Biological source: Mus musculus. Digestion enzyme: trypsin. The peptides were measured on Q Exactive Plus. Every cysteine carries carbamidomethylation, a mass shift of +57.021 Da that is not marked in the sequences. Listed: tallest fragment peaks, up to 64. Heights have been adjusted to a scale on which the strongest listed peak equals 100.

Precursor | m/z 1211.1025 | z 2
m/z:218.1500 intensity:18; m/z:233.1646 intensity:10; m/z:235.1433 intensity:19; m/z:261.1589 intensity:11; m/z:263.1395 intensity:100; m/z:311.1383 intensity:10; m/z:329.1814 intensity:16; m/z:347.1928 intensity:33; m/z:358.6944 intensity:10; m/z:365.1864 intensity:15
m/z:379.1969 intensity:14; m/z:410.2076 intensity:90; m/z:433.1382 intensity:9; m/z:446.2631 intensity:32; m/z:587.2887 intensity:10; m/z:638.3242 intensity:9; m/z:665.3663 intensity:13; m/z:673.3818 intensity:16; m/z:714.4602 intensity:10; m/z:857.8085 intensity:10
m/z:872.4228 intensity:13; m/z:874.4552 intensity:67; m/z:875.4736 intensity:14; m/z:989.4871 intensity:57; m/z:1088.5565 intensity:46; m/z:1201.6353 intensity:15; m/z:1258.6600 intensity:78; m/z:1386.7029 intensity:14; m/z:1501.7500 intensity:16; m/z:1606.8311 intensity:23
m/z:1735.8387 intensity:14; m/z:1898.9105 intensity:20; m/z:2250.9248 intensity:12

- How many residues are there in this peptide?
  The peptide is 22 residues long.

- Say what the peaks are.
  - y2 +AK, 218.1500
- y3 +E, 347.1928
- y4 +V, 446.2631
- y6 +NI, 673.3818
- y9 +GGS, 874.4552
- y10 +D, 989.4871
- y11 +V, 1088.5565
- y12 +L, 1201.6353
- y13 +G, 1258.6600
- y14 +Q, 1386.7029
- y16 +GY, 1606.8311
- y17 +E, 1735.8387
- y18 +Y, 1898.9105
- b2 +VY, 263.1395
- b3 +F, 410.2076
- b7, 872.4228
- y3-18, 329.1814
- a2, 235.1433
- int FI-28, 233.1646
- int FI, 261.1589
- int YF, 311.1383
- int YFIY, 587.2887

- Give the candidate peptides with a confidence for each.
  VYFIYEGYQGLVDGGSNIVEAK (confidence 99%)

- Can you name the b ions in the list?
  b2, b3 and b7.